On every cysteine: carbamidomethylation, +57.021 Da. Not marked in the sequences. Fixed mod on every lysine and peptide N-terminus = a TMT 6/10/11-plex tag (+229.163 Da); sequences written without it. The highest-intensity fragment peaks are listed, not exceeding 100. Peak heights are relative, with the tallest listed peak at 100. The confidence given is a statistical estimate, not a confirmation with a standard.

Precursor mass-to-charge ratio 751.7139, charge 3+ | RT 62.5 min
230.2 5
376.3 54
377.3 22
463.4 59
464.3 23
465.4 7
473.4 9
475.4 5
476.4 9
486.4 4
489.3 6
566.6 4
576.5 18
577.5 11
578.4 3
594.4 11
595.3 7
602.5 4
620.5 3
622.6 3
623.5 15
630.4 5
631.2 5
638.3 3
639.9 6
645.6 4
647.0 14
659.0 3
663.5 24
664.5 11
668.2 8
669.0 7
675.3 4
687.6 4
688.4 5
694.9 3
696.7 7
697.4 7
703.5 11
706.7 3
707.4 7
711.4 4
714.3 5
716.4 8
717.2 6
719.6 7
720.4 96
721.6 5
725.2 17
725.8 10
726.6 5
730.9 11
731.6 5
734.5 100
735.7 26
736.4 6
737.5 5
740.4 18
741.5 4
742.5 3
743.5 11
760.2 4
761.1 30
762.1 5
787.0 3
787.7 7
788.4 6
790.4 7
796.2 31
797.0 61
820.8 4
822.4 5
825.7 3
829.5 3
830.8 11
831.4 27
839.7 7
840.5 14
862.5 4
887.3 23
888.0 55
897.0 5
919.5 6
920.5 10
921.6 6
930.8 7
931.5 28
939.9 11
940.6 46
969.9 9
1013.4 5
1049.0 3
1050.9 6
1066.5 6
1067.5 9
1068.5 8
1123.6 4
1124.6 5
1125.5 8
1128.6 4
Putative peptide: QQGGGMM[Oxidation]MGPGGGGAASLSK
Confidence: low
Also possible: QQGGGMMM[Oxidation]GPGGGGAASLSK [very low]; QQGGGM[Oxidation]MMGPGGGGAASLSK [very low]
These differ only in where the modification sits.
Taxon: Homo sapiens
Neutral mass: 2252.120 Da
Peaks accounted for (first sequence): 376.3 = y1+ | 463.4 = y2+ | 464.3 = y2+ isotope | 486.4 = b2+ | 576.5 = y3+ | 594.4 = y12++ | 663.5 = y4+ | 664.5 = y4+ isotope | 668.2 = b12++ | 725.2 = b14++ or y14-NH3++ | 734.5 = y5+ | 788.4 = b6+ | 796.2 = b16++ | 862.5 = y7+ | 1066.5 = b8+ | 1123.6 = b9+

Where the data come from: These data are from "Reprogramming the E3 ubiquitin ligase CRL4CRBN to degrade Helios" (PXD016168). Sample origin: Homo sapiens. Recorded for this sample: run type: fraction series; strain: Jurkat; material: cells; health: T-cell acute lymphoblastic leukemia cell line; time: 4 hours; tmt channels: vehicle (DMSO) x3, ALV1 1 µM, ALV2 1 µM; fraction: 23. Cleavage enzyme: trypsin. Data were collected with CID fragmentation on Orbitrap Fusion Lumos. Fragment m/z values are accurate only to about 0.5.